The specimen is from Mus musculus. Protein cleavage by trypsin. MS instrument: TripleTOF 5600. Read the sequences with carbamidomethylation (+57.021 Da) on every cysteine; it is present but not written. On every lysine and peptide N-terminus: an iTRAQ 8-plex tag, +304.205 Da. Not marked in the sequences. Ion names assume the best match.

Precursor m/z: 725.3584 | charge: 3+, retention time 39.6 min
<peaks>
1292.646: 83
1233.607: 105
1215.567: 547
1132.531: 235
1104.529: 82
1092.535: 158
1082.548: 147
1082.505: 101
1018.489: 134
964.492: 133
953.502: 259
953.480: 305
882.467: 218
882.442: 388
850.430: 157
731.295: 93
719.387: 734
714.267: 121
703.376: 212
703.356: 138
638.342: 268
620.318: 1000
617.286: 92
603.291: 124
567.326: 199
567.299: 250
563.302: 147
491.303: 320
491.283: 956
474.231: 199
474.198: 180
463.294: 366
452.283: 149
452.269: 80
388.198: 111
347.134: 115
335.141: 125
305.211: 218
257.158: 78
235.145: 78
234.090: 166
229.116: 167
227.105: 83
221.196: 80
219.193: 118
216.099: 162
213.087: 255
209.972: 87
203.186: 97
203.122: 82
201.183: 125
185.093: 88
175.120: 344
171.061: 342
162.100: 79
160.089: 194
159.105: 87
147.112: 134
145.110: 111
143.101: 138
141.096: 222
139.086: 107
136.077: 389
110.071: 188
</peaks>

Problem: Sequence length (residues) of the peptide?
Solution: 16 amino acid residues.

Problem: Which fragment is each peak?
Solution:
| m/z | ion |
|---|---|
| 136.077 | Imm-Y |
| 175.120 | y1 |
| 185.093 | PD-CO internal |
| 213.087 | PD internal |
| 216.099 | GGT internal |
| 257.158 | y2-NH3 |
| 305.211 | whole tag |
| 388.198 | y3-NH3 |
| 463.294 | a1 |
| 474.198 | PDFN internal |
| 491.283 | b1 |
| 563.302 | y5 |
| 603.291 | y6-NH3 |
| 620.318 | y6 |
| 703.376 | b3 |
| 719.387 | y7 |
| 731.295 | PDFNQE internal |
| 850.430 | b4 |
| 882.442 | y8 |
| 953.480 | y9 |
| 964.492 | b5 |
| 1082.548 | y10 |
| 1092.535 | b6 |
| 1292.646 | b8 |

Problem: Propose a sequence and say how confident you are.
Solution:
  WPDFNQEAYVGGTMVR 99%

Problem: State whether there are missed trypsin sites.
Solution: Zero missed sites.

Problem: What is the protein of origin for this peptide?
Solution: Polypeptide N-acetylgalactosaminyltransferase 2 (Galnt2, Q6PB93), residues 77 to 92.